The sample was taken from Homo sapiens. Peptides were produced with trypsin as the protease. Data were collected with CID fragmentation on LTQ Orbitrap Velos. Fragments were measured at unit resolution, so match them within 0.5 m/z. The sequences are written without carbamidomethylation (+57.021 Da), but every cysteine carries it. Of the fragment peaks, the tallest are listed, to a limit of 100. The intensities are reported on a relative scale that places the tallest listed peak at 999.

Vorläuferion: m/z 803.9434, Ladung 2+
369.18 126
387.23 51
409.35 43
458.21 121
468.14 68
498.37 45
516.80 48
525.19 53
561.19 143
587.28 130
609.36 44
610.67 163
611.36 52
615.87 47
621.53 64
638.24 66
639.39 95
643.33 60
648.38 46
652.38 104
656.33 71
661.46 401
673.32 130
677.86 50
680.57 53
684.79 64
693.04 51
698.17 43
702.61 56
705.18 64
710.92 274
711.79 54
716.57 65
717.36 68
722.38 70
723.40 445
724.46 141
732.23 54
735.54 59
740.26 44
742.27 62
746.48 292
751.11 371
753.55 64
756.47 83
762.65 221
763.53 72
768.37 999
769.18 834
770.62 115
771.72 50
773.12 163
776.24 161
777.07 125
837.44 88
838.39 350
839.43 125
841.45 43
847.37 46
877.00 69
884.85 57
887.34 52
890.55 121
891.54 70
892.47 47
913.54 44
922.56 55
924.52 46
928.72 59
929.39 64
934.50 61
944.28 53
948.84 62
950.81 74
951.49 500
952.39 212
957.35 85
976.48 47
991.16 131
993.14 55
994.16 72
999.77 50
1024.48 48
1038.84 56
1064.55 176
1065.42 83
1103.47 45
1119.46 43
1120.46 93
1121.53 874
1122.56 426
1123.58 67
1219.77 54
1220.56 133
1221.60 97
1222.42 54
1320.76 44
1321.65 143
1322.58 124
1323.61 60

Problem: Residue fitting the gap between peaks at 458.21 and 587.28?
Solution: Subtraction gives 129.07, which matches the residue mass of glutamate (E) (129.04).

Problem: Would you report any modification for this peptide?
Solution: Yes (a heavy SILAC label on K10 and a heavy SILAC label on R15).

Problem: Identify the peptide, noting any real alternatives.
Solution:
1) DAVTVGLLDK[Label:13C(6)15N(2)]ETATR[Label:13C(6)15N(4)], probability 99%

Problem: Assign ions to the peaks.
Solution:
458.21,y4
587.28,y5
723.40,y6
838.39,y7
951.49,y8
1064.55,y9
1121.53,y10
561.19,y10++
1220.56,y11
710.92,y13++
746.48,y14++
387.23,b4
656.33,b7
934.50,y8-NH3
1103.47,y10-H2O
369.18,b4-H2O
468.14,b5-H2O
525.19,b6-H2O
638.24,b7-H2O
652.38,y12-H2O++ or b13-H2O++
661.46,y12++ or b13++
1321.65,y12 or b13
724.46,y6 isotope
839.43,y7 isotope
952.39,y8 isotope
1065.42,y9 isotope
1122.56,y10 isotope
1221.60,y11 isotope